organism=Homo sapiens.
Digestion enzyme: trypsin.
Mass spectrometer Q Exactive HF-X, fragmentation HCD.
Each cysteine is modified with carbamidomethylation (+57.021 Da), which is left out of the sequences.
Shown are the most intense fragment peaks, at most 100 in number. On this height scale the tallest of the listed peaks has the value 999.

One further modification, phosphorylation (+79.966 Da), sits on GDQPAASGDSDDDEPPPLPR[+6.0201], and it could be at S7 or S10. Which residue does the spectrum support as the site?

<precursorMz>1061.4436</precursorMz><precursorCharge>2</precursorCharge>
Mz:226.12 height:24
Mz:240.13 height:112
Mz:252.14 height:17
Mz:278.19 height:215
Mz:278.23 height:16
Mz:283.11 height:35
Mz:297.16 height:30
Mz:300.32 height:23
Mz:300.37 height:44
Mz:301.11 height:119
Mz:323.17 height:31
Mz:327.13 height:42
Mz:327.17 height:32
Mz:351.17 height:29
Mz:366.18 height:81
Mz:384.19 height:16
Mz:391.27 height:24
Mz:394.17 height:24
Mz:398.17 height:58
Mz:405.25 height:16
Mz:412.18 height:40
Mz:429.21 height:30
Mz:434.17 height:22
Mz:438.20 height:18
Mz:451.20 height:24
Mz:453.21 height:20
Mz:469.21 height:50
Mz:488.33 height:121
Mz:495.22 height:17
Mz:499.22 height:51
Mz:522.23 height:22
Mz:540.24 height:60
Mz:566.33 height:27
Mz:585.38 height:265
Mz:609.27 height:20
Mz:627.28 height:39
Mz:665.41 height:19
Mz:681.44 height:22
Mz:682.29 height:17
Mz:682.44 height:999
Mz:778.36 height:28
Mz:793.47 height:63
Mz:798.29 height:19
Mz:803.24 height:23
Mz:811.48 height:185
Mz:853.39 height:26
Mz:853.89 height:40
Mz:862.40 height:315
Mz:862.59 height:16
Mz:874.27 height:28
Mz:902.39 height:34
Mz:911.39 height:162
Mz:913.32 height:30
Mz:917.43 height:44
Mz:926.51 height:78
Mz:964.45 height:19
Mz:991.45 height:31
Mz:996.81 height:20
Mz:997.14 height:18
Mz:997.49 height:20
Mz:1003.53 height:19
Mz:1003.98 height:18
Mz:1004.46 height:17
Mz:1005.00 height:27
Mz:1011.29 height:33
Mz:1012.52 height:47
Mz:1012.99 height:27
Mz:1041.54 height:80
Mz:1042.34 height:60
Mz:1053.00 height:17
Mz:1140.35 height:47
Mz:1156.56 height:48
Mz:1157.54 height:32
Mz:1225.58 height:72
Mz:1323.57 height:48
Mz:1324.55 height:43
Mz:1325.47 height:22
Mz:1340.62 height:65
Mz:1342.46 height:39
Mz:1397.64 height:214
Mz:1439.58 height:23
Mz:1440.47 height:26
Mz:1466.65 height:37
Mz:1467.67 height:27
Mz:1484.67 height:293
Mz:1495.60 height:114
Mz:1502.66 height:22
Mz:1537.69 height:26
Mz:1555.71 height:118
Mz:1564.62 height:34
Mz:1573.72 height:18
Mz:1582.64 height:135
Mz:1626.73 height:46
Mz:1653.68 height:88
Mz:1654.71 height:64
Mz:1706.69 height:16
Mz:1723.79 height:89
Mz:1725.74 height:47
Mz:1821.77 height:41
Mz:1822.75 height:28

The site is S10, and the peptide is written GDQPAASGDS[+79.9663]DDDEPPPLPR[+6.0201]. b7 at 627.28, y11 at 1323.57 and y13 at 1495.60: consistent with S10, not with S7.

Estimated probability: 0.99
Ions assigned:
int(QP)	226.12
int(PAA)	240.13
y2	278.19
b3-18	283.11
int(QPA)	297.16
b3	301.11
int(PAAS)	327.17
int(PAASG)	384.19
y3	391.27
b4	398.17
int(DQPA)	412.18
b5-18	451.20
b5	469.21
y4	488.33
int(PAASGD)	499.22
b6-18	522.23
b6	540.24
y5	585.38
b7-18	609.27
b7	627.28
y6-17	665.41
y6	682.44
y15-98^2+	778.36
y7-18	793.47
y7	811.48
y17-98^2+	862.40
y17^2+	911.39
y8	926.51
y9	1041.54
y10	1156.56
y11-98	1225.58
y11	1323.57
y12-98	1340.62
b14-98	1342.46
y13-98	1397.64
y14-98	1484.67
y13	1495.60
y15-98	1555.71
y14-18	1564.62
y14	1582.64
y16-98	1626.73
y15	1653.68
y16-18	1706.69
y17-98	1723.79
y17	1821.77